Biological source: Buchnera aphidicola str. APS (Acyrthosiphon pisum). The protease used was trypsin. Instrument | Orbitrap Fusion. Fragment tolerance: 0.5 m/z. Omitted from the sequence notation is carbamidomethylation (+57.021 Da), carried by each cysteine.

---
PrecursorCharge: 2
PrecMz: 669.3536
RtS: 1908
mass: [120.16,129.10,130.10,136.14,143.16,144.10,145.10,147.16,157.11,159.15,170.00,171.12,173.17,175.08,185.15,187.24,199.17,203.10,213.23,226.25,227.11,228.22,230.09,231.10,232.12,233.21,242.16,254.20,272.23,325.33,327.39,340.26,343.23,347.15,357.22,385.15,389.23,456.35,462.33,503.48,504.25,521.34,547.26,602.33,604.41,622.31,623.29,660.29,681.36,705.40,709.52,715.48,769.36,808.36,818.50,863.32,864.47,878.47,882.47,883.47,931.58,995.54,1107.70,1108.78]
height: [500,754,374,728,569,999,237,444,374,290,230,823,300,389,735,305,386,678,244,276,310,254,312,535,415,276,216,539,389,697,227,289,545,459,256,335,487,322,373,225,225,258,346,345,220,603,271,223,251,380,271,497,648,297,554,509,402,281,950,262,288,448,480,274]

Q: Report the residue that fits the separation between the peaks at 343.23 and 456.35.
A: Subtraction gives 113.12, which matches the residue mass of leucine or isoleucine (L/I) (113.08).

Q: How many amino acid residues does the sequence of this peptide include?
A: Residues: 13.

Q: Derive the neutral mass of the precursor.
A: By the relation M = (m/z − 1.00728) × 2, M is 1336.693 Da.

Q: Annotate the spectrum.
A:
* 147.16 = y1 +K
* 521.34 = y5
* 769.36 = y7 +TM(+15.99)
* 385.15 = y7 2+
* 882.47 = y8 +I
* 995.54 = y9 +I
* 171.12 = b2 +GI
* 272.23 = b3 +T
* 343.23 = b4 +A
* 456.35 = b5 +I
* 129.10 = y1-H2O
* 254.20 = b3-H2O
* 143.16 = a2
* 660.29 = precursor-H2O 2+
* 883.47 = y8 M+1

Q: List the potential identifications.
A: GITAIITM(+15.99)TESGK
Conf.: 0.99

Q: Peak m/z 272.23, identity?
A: The peak at m/z 272.23 belongs to b3, i.e. the first 3 residues (GIT), charge 1+.